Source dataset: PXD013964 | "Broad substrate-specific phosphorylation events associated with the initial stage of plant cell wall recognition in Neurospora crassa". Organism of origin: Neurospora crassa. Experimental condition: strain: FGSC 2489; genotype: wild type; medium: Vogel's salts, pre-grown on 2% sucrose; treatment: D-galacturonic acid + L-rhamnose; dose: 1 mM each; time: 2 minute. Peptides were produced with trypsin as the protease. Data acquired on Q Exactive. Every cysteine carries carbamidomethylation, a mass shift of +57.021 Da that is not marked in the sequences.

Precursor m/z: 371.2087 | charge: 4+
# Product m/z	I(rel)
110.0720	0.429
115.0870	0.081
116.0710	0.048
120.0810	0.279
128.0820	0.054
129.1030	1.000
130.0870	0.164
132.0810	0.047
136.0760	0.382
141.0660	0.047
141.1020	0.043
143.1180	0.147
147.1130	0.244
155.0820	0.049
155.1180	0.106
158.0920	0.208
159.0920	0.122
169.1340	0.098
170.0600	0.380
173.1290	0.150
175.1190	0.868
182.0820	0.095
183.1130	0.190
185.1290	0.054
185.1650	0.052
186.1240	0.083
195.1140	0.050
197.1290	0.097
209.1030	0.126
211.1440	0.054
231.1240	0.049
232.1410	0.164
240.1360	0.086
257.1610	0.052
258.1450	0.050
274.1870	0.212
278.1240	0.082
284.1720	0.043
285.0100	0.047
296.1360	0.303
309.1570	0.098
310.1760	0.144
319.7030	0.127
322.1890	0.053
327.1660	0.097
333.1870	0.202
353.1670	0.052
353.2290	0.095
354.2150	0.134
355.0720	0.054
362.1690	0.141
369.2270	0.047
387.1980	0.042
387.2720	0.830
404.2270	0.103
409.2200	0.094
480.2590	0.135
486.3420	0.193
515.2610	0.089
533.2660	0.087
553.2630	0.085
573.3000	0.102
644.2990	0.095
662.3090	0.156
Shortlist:
#1 SAHIALVKEEATGR (confident)
PTMs: none
Elemental formula: C63H108N20O21
Precursor error: +4.0 ppm
Matched intensity: 31%
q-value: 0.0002
Source protein: Large ribosomal subunit protein uL2m (rml2, Q7SCX7)
Location: 151-164
Taxon: Neurospora crassa
Residues whose order the peaks leave open: S1-H3, L6-K8
Interpreted peaks: immonium H at 110.0720, b2-H2O at 141.0660, y1-NH3 at 158.0920, y1 at 175.1190, y2 at 232.1410, b3-H2O at 278.1240, b3 at 296.1360, internal-AHI at 322.1890, y3 at 333.1870, y4-NH3 at 387.1980, y4 at 404.2270, b4 at 409.2200, b5 at 480.2590, y5-H2O at 515.2610, y5 at 533.2660, y6-H2O at 644.2990, y6 at 662.3090